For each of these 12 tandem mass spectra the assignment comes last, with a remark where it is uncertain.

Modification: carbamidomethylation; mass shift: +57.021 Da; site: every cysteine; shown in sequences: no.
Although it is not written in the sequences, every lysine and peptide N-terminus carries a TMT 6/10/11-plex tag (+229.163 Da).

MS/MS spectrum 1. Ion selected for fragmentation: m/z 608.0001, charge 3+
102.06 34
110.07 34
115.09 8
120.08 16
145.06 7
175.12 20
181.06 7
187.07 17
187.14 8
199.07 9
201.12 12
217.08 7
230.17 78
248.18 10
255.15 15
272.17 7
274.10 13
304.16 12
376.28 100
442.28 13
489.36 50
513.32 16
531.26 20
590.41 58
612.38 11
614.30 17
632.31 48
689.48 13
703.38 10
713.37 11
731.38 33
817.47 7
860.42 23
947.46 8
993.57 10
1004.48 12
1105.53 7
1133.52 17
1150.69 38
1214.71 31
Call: DGETVESGEVTIK - 0.99
Precursor error: +0.6 ppm | Intensity explained: 70%
Assigned peaks: 102.06 (imm. E) | 145.06 (int(SG)) | 187.07 (int(GE)) | 199.07 (int(ES-H2O)) | 201.12 (int(TV)) | 217.08 (int(ES)) | 230.17 (cleaved tag) | 274.10 (int(ESG)) | 376.28 (y1) | 489.36 (y2) | 531.26 (b3) | 590.41 (y3) | 614.30 (b4-H2O) | 632.31 (b4) | 689.48 (y4) | 703.38 (a5) | 713.37 (b5-H2O) | 731.38 (b5) | 860.42 (b6) | 947.46 (b7) | 1004.48 (b8) | 1105.53 (a9) | 1133.52 (b9)

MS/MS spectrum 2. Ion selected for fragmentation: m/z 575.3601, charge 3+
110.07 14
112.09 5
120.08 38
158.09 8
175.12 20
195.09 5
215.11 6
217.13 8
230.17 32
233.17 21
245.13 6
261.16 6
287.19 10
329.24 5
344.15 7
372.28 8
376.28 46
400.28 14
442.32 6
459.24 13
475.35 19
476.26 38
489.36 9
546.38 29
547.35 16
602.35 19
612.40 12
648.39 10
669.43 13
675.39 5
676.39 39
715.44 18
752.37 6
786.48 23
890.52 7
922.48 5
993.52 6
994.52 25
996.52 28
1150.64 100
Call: VLCLAVAVGHVK - 0.99
Precursor error: +0.0 ppm | Intensity explained: 29%
Assigned peaks: 110.07 (imm. H) | 230.17 (cleaved tag) | 329.24 (b1) | 376.28 (y1) | 442.32 (b2) | 475.35 (y2) | 602.35 (b3) | 612.40 (y3) | 669.43 (y4) | 715.44 (b4) | 786.48 (b5)

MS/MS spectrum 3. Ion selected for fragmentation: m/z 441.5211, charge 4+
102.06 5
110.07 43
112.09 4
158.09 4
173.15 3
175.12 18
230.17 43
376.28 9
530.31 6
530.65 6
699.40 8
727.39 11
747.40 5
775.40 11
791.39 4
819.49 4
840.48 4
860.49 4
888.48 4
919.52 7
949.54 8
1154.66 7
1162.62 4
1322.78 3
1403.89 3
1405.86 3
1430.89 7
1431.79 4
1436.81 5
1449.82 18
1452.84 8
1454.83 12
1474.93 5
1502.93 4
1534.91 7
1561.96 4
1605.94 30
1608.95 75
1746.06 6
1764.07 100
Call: EKVEEKASR - 0.90
Precursor error: -0.2 ppm | Intensity explained: 19%
Assigned peaks: 102.06 (imm. E) | 112.09 (imm. R-NH3) | 158.09 (y1-NH3) | 175.12 (y1) | 230.17 (cleaved tag) | 530.31 (b8^3) | 530.65 (b8^3 iso1) | 819.49 (y5) | 1430.89 (b6)

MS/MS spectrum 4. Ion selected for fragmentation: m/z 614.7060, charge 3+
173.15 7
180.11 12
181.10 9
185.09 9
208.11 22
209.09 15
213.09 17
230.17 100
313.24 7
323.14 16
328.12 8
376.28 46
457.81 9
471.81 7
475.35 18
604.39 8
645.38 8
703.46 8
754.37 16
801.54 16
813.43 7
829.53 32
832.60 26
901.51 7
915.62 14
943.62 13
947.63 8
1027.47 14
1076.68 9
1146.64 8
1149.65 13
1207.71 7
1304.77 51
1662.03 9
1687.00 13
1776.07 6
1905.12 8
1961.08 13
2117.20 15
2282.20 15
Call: NKQLPSAGPDK - 0.90
Precursor error: -1.0 ppm | Intensity explained: 32%
Assigned peaks: 230.17 (cleaved tag) | 376.28 (y1) | 471.81 (b4^2) | 645.38 (y4) | 801.54 (a3) | 829.53 (b3)

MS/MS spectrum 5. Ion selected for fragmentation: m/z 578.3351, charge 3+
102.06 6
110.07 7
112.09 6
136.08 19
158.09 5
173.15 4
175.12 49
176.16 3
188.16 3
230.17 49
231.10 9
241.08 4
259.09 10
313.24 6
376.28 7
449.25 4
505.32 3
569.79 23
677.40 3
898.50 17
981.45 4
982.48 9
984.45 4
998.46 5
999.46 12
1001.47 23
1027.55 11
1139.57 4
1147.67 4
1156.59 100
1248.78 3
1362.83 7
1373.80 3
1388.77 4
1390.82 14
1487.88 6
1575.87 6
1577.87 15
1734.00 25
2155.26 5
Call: NATAAMKNQVAR - 0.60; none of these - 0.40
Assigned peaks: 112.09 (imm. R-NH3) | 158.09 (y1-NH3) | 175.12 (y1) | 230.17 (cleaved tag) | 1388.77 (b9)

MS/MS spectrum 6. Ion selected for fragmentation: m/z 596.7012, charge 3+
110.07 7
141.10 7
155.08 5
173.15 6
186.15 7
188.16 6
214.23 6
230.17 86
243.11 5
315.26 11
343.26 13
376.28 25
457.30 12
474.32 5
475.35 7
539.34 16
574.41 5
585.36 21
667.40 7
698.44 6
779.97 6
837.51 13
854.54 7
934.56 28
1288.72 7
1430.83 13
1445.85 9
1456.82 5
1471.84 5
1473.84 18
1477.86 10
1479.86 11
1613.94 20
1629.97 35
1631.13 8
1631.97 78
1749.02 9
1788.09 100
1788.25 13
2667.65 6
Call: LNQIRPGLQYK - 0.99
Precursor error: -0.3 ppm | Intensity explained: 53%
Assigned peaks: 230.17 (cleaved tag) | 315.26 (a1) | 343.26 (b1) | 376.28 (y1) | 457.30 (b2) | 539.34 (y2) | 585.36 (b3) | 667.40 (y3) | 698.44 (b4) | 837.51 (y5) | 854.54 (b5) | 934.56 (y6) | 1445.85 (y10) | 1788.09 (prec)

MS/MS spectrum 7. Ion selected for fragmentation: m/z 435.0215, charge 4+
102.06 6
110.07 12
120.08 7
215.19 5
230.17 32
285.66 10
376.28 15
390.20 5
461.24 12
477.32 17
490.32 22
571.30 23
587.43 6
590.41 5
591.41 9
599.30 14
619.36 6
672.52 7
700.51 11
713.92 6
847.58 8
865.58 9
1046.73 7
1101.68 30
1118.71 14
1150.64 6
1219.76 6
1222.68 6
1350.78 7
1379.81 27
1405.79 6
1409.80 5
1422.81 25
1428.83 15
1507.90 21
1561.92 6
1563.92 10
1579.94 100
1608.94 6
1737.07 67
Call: KIFRDEGGK - 0.99
Precursor error: +0.9 ppm | Intensity explained: 39%
Assigned peaks: 102.06 (imm. E) | 120.08 (imm. F) | 230.17 (cleaved tag) | 376.28 (y1) | 490.32 (y3) | 587.43 (b1) | 619.36 (y4) | 672.52 (a2) | 700.51 (b2) | 847.58 (b3) | 1101.68 (b5-NH3) | 1118.71 (b5) | 1150.64 (y8) | 1737.07 (prec)

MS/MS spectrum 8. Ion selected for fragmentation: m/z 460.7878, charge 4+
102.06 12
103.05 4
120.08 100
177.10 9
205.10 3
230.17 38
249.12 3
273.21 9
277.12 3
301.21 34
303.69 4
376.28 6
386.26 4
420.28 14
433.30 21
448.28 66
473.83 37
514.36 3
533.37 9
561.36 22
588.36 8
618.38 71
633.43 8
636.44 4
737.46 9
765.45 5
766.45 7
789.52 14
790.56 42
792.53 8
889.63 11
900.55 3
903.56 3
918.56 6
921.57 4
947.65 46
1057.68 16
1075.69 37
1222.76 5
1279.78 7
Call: AFIGFEGVKGK - 0.99
Precursor error: -0.3 ppm | Intensity explained: 83%
Assigned peaks: 102.06 (imm. E) | 120.08 (imm. F) | 177.10 (int(GF-CO)) | 205.10 (int(GF)) | 230.17 (cleaved tag) | 249.12 (int(FE-CO)) | 273.21 (a1) | 277.12 (int(FE)) | 301.21 (b1) | 376.28 (y1) | 420.28 (a2) | 433.30 (y2) | 448.28 (b2) | 473.83 (y5^2) | 514.36 (int(GVK)) | 533.37 (a3) | 561.36 (b3) | 618.38 (b4) | 737.46 (a5) | 765.45 (b5) | 790.56 (y3) | 889.63 (y4) | 1057.68 (y6-H2O) | 1075.69 (y6) | 1222.76 (y7) | 1279.78 (y8)

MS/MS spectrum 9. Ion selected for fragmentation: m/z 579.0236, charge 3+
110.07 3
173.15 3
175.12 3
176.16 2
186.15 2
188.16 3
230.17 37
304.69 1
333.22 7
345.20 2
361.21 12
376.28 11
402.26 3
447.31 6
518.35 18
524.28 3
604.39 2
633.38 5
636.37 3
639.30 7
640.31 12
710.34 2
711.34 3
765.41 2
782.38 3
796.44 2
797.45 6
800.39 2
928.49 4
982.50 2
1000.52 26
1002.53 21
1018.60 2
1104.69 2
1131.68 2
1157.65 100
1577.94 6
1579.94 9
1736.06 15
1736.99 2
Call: DQTKSIVEK - 0.90
Precursor error: -0.4 ppm | Intensity explained: 16%
Assigned peaks: 230.17 (cleaved tag) | 345.20 (b1) | 376.28 (y1) | 604.39 (y3) | 1018.60 (b5) | 1131.68 (b6)

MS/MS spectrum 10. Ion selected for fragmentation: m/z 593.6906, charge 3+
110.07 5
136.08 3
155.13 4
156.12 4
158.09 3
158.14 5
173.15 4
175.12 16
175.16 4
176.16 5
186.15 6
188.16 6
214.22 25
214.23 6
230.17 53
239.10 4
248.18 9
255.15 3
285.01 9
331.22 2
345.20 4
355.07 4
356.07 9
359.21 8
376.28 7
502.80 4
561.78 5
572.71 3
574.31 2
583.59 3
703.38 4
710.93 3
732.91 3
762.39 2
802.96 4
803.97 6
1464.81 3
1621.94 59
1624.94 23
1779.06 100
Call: EQSSTVNAKK - 0.90
Precursor error: -0.4 ppm | Intensity explained: 41%
Assigned peaks: 230.17 (cleaved tag) | 331.22 (a1) | 359.21 (b1) | 376.28 (y1) | 574.31 (b3) | 710.93 (y9^2) | 762.39 (b5) | 1779.06 (prec)

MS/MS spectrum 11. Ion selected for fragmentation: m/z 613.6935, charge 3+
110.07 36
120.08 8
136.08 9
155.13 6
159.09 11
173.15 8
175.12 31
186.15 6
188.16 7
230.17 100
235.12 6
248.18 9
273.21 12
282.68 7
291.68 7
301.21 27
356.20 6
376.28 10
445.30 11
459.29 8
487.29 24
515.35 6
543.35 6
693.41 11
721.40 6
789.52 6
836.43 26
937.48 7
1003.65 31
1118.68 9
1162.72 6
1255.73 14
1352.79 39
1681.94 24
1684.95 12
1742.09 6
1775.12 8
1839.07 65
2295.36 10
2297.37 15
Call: AWPHDTIGSLKR - 0.99
Precursor error: +1.0 ppm | Intensity explained: 72%
Assigned peaks: 110.07 (imm. H) | 159.09 (imm. W) | 175.12 (y1) | 230.17 (cleaved tag) | 235.12 (int(PH)) | 273.21 (a1) | 301.21 (b1) | 459.29 (a2) | 487.29 (b2) | 515.35 (y2-NH3) | 693.41 (a4) | 721.40 (b4) | 789.52 (y5) | 836.43 (b5) | 937.48 (b6) | 1003.65 (y7) | 1118.68 (y8) | 1255.73 (y9) | 1352.79 (y10) | 1839.07 (prec)

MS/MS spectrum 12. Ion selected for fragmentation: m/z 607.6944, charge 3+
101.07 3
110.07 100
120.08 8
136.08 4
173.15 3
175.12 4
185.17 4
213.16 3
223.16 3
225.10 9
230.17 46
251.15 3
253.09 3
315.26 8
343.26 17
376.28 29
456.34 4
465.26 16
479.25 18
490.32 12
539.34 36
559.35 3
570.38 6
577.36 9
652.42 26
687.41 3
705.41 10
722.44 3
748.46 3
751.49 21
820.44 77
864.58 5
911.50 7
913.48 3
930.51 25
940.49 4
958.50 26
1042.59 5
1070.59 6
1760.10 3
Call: LFSQDHLVIYK - 0.99
Precursor error: +0.6 ppm | Intensity explained: 82%
Assigned peaks: 101.07 (imm. Q) | 110.07 (imm. H) | 120.08 (imm. F) | 136.08 (imm. Y) | 185.17 (int(LV-CO)) | 213.16 (int(LV)) | 223.16 (int(HL-CO)) | 225.10 (int(DH-CO)) | 230.17 (cleaved tag) | 251.15 (int(HL)) | 253.09 (int(DH)) | 315.26 (a1) | 343.26 (b1) | 376.28 (y1) | 479.25 (b6^2) | 490.32 (b2) | 539.34 (y2) | 559.35 (b3-H2O) | 577.36 (b3) | 652.42 (y3) | 687.41 (b4-H2O) | 705.41 (b4) | 751.49 (y4) | 820.44 (b5) | 864.58 (y5) | 1042.59 (a7) | 1070.59 (b7)

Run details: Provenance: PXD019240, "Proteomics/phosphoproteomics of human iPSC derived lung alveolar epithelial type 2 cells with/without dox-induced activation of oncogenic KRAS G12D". This sample is of Homo sapiens origin. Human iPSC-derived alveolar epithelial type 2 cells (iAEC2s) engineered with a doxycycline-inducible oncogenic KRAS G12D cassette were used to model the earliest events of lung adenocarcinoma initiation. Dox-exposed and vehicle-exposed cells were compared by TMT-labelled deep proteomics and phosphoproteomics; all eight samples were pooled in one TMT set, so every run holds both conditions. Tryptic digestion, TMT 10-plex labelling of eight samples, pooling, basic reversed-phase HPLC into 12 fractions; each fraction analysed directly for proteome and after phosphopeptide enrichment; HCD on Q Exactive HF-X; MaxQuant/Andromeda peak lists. The digest was prepared with trypsin. Tandem mass spectra were obtained on Q Exactive HF-X. Where isotope peaks gave a fragment's charge, it was converted to its singly charged m/z.